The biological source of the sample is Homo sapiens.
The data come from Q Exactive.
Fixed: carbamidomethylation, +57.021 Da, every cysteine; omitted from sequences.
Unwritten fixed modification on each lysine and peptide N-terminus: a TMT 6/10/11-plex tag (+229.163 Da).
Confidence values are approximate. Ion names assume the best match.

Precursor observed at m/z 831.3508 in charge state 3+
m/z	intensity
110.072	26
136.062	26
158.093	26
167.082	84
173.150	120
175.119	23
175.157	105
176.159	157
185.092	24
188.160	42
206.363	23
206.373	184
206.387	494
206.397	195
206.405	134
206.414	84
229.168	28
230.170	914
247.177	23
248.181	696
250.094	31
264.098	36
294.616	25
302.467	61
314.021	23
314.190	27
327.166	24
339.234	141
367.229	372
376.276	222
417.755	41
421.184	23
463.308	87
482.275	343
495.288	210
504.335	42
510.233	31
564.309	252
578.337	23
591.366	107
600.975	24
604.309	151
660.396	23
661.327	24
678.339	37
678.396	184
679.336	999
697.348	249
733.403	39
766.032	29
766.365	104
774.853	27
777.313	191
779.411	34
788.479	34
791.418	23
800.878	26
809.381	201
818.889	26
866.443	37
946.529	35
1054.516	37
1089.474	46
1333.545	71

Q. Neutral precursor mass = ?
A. Result 2491.031 Da; calc: (m/z − 1.00728) × 3.

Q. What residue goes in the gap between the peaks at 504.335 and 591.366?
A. The gap equals 87.031 and corresponds to serine (S), which has a residue mass of 87.032.

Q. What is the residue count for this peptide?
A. It contains 16 residues.

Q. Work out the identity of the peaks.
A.
- 376.276: y1
- 504.335: y2
- 591.366: y3
- 678.396: y4
- 417.755: y5^2
- 482.275: y6^2
- 604.309: y8^2
- 367.229: b1
- 495.288: b2
- 777.313: b4
- 660.396: y4-H2O
- 809.381: y12-H3PO4^2
- 564.309: b3-H3PO4
- 679.336: b4-H3PO4
- 339.234: a1
- 110.072: immonium H
- 230.170: cleaved tag

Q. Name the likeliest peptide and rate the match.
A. HQS(ph)DPS(ph)EDEDERSSQK
Certainty: 0.98
Other contenders: nothing close

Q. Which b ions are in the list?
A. b1, b2 and b4.

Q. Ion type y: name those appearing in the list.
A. y1, y2, y3, y4, y5, y6 and y8.

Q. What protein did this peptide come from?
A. Serine/threonine-protein kinase Sgk3 (SGK3, Q96BR1), residues 124 to 139.